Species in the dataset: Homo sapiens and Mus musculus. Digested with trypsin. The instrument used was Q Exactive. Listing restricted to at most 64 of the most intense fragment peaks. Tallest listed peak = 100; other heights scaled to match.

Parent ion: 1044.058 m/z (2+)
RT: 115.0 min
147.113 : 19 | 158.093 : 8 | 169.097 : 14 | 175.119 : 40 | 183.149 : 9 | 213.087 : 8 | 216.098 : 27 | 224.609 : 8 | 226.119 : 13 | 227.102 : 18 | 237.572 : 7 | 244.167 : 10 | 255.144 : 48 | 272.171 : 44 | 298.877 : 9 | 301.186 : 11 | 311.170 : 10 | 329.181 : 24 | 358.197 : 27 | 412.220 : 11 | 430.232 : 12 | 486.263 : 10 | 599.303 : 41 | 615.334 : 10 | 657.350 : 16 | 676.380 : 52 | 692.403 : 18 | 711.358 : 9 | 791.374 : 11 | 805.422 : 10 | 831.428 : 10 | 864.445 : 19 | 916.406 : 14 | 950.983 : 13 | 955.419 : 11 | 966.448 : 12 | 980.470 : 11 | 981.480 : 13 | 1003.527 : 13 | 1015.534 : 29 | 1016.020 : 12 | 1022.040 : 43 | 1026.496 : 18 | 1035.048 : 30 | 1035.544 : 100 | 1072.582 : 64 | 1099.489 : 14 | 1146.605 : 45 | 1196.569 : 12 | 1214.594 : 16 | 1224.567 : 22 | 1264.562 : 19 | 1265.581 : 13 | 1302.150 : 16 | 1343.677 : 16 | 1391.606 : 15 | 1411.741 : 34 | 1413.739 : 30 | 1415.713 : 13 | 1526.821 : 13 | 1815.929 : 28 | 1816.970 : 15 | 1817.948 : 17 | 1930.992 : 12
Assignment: NTLTNIAMRPGLEGYALPR
Probability: 0.99
Modified residues: none; Formula: C91H151N27O27S; Bond coverage: 9 of 18; Neutral mass: 2086.101 Da
Ion assignments:
y1-NH3 158.093
y1 175.119
b2 216.098
y2-NH3 255.144
y2 272.171
a3 301.186
b3-H2O 311.170
b3 329.181
b4-H2O 412.220
b4 430.232
b6 657.350
y6 676.380
b7-NH3 711.358
y7 805.422
b9 1015.534
parent-H2O 2+ 1035.048
parent-NH3 2+ 1035.544
y10 1072.582
b13 1411.741
y13-NH3 1413.739
y14-NH3 1526.821
b17 1815.929